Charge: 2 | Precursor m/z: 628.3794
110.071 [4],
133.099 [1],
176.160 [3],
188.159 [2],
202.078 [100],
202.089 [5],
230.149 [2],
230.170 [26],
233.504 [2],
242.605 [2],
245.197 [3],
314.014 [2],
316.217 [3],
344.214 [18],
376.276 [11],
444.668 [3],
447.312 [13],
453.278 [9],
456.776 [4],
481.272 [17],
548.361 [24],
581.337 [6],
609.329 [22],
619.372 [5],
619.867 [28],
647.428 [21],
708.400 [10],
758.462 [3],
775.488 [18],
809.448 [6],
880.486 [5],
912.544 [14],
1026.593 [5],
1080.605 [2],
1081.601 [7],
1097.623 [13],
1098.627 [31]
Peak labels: 376.276 -> y1 | 447.312 -> y2 | 548.361 -> y3 | 647.428 -> y4 | 775.488 -> y5 | 912.544 -> y6 | 456.776 -> y6++ | 344.214 -> b1 | 481.272 -> b2 | 609.329 -> b3 | 708.400 -> b4 | 809.448 -> b5 | 880.486 -> b6 | 758.462 -> y5-NH3 | 316.217 -> a1 | 453.278 -> a2 | 581.337 -> a3 | 619.372 -> p-H2O++ | 619.867 -> p-NH3++ | 110.071 -> imm(H) | 230.170 -> whole tag
ID: (+229.16)-NHQVTAK(+229.16)
Posterior probability: 99%
Elemental formula: C49[13C]8H96N14[15N]2O15; Calculated monoisotopic mass: 1254.7450 Da; Intensity explained: 59%; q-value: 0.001; Observed mass: 1254.744 Da; Residues whose order the peaks leave open: none

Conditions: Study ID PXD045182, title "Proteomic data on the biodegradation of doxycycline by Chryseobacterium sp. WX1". Sample origin: Chryseobacterium sp. P567. Sample conditions: strain: WX1; material: cells; time: 24 h; medium: doxycycline degradation medium. Proteins were subjected to digestion with trypsin. Spectra were recorded on Orbitrap Exploris 480 using HCD fragmentation.